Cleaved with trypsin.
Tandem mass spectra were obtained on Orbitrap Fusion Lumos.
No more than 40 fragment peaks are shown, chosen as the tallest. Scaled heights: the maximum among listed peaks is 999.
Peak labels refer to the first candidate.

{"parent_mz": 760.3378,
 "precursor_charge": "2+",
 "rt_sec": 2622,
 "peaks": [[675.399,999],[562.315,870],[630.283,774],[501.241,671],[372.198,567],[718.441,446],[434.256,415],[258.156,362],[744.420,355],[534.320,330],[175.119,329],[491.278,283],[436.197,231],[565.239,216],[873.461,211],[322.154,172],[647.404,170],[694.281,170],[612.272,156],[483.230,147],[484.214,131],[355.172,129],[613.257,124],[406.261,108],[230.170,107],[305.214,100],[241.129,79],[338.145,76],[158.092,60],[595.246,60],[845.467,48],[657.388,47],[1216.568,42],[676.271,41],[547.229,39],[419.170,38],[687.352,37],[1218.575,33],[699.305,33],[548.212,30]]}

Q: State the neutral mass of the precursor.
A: Subtract 1.00728 from the m/z and multiply the result by 2: 1518.661 Da.

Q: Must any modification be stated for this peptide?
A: The answer is yes: a TMTpro tag on the N-terminus, trioxidation on C5 and oxidation on M9.

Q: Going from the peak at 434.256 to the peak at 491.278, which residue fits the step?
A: A difference of 57.022 is observed; it matches glycine (G), residue mass 57.021.

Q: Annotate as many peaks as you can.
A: {"y1-NH3": 158.092, "y1": 175.119, "y2-CH4SO": 258.156, "whole tag": 305.214, "y2": 322.154, "y3-CH4SO": 372.198, "a1": 406.261, "y3-NH3": 419.170, "b1": 434.256, "y3": 436.197, "b2": 491.278, "y4-CH4SO": 501.241, "a3": 534.320, "y4-H2O": 547.229, "y4-NH3": 548.212, "b3": 562.315, "y4": 565.239, "y5-CH4SO": 630.283, "a4": 647.404, "b4-H2O": 657.388, "b4": 675.399, "y5-H2O": 676.271, "y5": 694.281}

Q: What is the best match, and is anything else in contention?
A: [+304.2071]-EGALC[+47.9847]EENM[+15.9949]R
Probability correct: 90%

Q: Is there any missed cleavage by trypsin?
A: Zero missed sites.